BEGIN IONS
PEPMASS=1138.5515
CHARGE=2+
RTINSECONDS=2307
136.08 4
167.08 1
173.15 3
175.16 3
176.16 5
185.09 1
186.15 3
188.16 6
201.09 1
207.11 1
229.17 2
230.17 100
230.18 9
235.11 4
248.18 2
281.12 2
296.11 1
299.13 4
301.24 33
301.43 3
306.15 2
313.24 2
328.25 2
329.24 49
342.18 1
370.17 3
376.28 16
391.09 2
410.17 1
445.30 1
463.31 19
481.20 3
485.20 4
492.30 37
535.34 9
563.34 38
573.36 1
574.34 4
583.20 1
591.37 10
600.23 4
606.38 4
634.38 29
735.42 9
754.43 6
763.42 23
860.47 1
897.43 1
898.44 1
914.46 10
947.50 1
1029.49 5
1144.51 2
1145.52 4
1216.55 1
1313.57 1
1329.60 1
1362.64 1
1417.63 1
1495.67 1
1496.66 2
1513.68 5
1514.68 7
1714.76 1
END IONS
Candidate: [+229.1629]-VYAAEPSNADDC[+57.0215]YQSK[+229.1629]
Reliability: near certain, 99%
Also possible: none close
Mods: a TMT 6/10/11-plex tag on the N-terminus, carbamidomethylation on C12 and a TMT 6/10/11-plex tag on K16
Matched intensity: 89%
Cleavages seen: 14 of 15
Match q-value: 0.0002
Precursor neutral mass: 2275.088 Da
Residues whose order the peaks leave open: N8-A9
Marked peaks: 136.08 imm. Y, 167.08 internal PS-H2O, 185.09 internal PS, 201.09 internal AE, 207.11 internal YA-CO, 230.17 tag ion, 235.11 internal YA, 281.12 internal PSN-H2O, 299.13 internal PSN, 301.24 a1, 306.15 internal YAA, 329.24 b1, 370.17 internal PSNA, 376.28 y1, 391.09 internal DDC[+57.0215], 445.30 y2-H2O, 463.31 y2, 485.20 internal PSNAD, 492.30 b2, 535.34 a3, 563.34 b3, 573.36 y3-H2O, 574.34 y3-NH3, 591.37 y3, 600.23 internal PSNADD, 606.38 a4, 634.38 b4, 735.42 a5, 754.43 y4, 763.42 b5, 860.47 b6, 897.43 y5-NH3, 898.44 y5-NH3 isotope, 914.46 y5, 947.50 b7, 1029.49 y6, 1144.51 y7, 1329.60 y9, 1362.64 b11, 1495.67 y11-H2O, 1496.66 y11-NH3, 1513.68 y11, 1514.68 y11 isotope

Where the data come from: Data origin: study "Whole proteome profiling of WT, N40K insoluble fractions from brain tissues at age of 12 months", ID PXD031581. Source species: Mus musculus. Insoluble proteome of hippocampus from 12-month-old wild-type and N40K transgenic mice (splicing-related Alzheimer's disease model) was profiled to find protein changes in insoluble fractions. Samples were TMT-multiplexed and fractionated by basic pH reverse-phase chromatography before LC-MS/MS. Experimental condition: run type: fraction series; material: hippocampus; time: 12 months of age; extract: RIPA-insoluble fraction (8 M urea, 2% SDS); tmt mix: wild type and N40K transgenic; fraction: 35. Protein digestion was performed with trypsin. Setup: Q Exactive HF, HCD.